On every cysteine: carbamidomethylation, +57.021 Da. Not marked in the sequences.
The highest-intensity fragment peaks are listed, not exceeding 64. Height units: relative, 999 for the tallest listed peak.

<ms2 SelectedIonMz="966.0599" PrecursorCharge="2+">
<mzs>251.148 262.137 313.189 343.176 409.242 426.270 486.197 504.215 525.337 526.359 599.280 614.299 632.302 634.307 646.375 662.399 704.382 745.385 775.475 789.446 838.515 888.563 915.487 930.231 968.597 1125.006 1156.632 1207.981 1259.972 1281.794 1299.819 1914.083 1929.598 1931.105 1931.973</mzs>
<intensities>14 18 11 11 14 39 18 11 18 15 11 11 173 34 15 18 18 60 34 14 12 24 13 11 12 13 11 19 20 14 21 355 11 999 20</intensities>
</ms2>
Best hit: QILAVHLLQAVLPSWDK
Assignment confidence: 99%
Also possible: none close
Elemental formula: C91H147N23O23
Error: +0.6 ppm
Intensity explained: 70%
Cleavages seen: 9 of 16
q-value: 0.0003
Measured neutral mass: 1930.105 Da
Order not fixed by the main ion series: Q1-A4, A10-V11, P13-W15, D16-K17
Peak identities: 262.137 [y2] | 632.302 [y5] | 745.385 [y6] | 915.487 [y8] | 1156.632 [y10] | 426.270 [b4] | 525.337 [b5] | 662.399 [b6] | 775.475 [b7] | 888.563 [b8] | 1299.819 [b12] | 409.242 [b4-NH3] | 1281.794 [b12-H2O] | 1931.105 [p] | 313.189 [internal LQA] | 486.197 [internal PSWD]

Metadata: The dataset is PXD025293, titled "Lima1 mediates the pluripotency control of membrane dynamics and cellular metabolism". The analysed material came from Mus musculus. Experimental condition: treatment: proximity-dependent biotinylation of Lima1 interactors; extract: anti-biotin antibody enrichment of biotinylated peptides. Digest: trypsin. The experiment used timsTOF Pro as its mass spectrometer. These are deconvoluted peaks, so an ion of higher charge, the precursor included, can appear at its 1+ m/z.